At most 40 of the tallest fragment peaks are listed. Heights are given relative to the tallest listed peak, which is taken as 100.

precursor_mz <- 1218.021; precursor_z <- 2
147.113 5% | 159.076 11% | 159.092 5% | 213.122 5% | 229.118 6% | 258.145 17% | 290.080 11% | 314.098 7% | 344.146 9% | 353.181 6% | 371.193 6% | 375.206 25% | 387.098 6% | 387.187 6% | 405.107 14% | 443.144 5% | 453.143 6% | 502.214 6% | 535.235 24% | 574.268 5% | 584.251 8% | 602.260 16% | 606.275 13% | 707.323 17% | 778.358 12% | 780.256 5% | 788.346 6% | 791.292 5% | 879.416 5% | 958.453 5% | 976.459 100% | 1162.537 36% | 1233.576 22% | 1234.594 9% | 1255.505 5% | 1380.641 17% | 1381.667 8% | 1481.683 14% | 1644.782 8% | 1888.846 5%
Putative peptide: SAVEDC[+57.0215]EYTFAWPTATAC[+57.0215]PMK 99%
Mods: carbamidomethylation on C6 and carbamidomethylation on C18
Elemental formula: C106H155N25O35S3
Monoisotopic mass: 2434.0280 Da
Source protein: Cation-independent mannose-6-phosphate receptor (IGF2R, P11717)
Position in protein: 1489-1509
Organism: Homo sapiens
Assignments: {"y1": 147.113, "b2": 159.076, "W immonium": 159.092, "internal VE": 229.118, "b3": 258.145, "internal C[+57.0215]E": 290.080, "internal VED": 344.146, "internal PTAT": 371.193, "y3": 375.206, "internal EDC[+57.0215]-H2O": 387.098, "b4": 387.187, "internal EDC[+57.0215]": 405.107, "internal C[+57.0215]EY": 453.143, "b5": 502.214, "y4": 535.235, "internal PTATAC[+57.0215]": 602.260, "y5": 606.275, "y6": 707.323, "y7": 778.358, "b7": 791.292, "y9-H2O": 958.453, "y9": 976.459, "y10": 1162.537, "y11": 1233.576, "b11-H2O": 1255.505, "y12": 1380.641, "y13": 1481.683}

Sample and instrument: Sample origin: Homo sapiens. Experimental condition: clinical group: histologically normal; time: adult; material: monocytes; extract: basic reversed-phase peptide fractionation; method: basic reversed-phase fractionation, LTQ Orbitrap Elite; fraction: 14. Fragmentation used: HCD.